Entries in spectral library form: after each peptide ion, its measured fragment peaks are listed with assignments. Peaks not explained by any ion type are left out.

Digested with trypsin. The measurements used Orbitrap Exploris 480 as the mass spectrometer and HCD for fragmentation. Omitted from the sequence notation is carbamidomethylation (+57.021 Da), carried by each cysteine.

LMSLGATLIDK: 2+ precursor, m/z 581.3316
129.102|60 y1-H2O
130.086|30 y1-NH3
147.113|43 y1
217.137|100 a2
245.132|32 b2
262.140|16 y2
314.153|21 b3-H2O
332.163|18 b3
375.224|16 y3
488.308|12 y4
589.356|13 y5
717.414|63 y7
830.498|20 y8
917.530|85 y9
1048.574|13 y10
Match confidence: 99%

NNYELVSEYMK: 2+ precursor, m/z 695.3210
129.102|76 y1-H2O
130.086|23 y1-NH3
136.076|100 immonium Y
147.113|47 y1
201.098|10 a2
212.067|26 b2-NH3
229.093|50 b2
278.154|13 y2
375.130|17 b3-NH3
380.145|14 internal SEY
392.157|20 b3
441.217|23 y3
504.173|10 b4-NH3
570.258|11 y4
657.291|44 y5
756.359|36 y6
869.444|35 y7
980.475|9 y8-H2O
998.484|32 y8
1161.546|18 y9
Match confidence: 99%

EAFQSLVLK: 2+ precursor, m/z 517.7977
120.081|100 immonium F
129.102|12 y1-H2O
130.086|10 y1-NH3
147.113|20 y1
173.092|25 a2
173.128|3 internal SL-CO
183.076|10 b2-H2O
185.165|2 internal LV-CO
191.118|4 internal AF-CO
198.087|3 internal QS-H2O
201.087|14 b2
201.123|7 internal SL
213.160|2 internal LV
216.098|3 internal QS
219.113|2 internal AF
242.187|3 y2-H2O
260.197|25 y2
276.134|12 internal FQ
300.192|12 internal SLV
311.171|3 internal QSL-H2O
329.182|5 internal QSL
330.145|5 b3-H2O
335.219|4 y6-H2O++
345.156|3 internal FQS-H2O
347.171|4 internal AFQ
359.265|13 y3
363.165|3 internal FQS
409.244|5 y7-NH3++
413.276|1 internal SLVL
417.756|3 y7++
428.251|5 internal QSLV
458.205|3 b4-H2O
472.350|7 y4
476.250|1 internal FQSL
545.235|3 b5-H2O
559.381|36 y5
669.428|5 y6-H2O
670.413|26 y6-NH3
687.439|23 y6
817.478|1 y7-NH3
834.508|14 y7
905.542|2 y8
Match confidence: 99%